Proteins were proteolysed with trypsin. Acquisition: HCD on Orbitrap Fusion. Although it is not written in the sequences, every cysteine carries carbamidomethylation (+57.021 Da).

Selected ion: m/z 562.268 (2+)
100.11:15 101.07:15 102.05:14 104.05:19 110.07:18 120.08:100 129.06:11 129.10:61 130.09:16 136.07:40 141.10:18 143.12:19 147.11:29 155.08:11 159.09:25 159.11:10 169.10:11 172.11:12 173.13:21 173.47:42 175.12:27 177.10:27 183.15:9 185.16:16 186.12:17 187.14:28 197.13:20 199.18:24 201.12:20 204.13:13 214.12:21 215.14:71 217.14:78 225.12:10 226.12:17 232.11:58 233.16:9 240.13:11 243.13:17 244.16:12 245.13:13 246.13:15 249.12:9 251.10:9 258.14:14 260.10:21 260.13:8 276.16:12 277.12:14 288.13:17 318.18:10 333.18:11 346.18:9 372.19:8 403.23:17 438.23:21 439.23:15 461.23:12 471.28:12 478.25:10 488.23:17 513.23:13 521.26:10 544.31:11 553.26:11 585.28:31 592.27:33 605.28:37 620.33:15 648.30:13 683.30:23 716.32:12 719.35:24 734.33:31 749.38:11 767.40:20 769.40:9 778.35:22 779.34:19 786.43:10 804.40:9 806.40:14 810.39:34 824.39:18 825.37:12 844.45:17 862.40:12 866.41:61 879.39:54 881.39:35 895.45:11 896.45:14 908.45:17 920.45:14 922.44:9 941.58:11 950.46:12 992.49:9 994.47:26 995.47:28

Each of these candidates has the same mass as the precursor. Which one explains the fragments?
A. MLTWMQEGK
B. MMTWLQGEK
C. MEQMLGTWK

The answer is A.

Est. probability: 99%
Peak assignments: 147.11 y1, 204.13 y2, 333.18 y3, 461.23 y4, 592.27 y5, 778.35 y6, 879.39 y7, 992.49 y8, 245.13 b2, 346.18 b3, 129.10 y1-H2O, 130.09 y1-NH3, 186.12 y2-H2O, 488.23 y8-NH3++, 217.14 a2, 553.26 precursor-H2O++, 101.07 immonium Q, 102.05 immonium E, 104.05 immonium M, 159.09 immonium W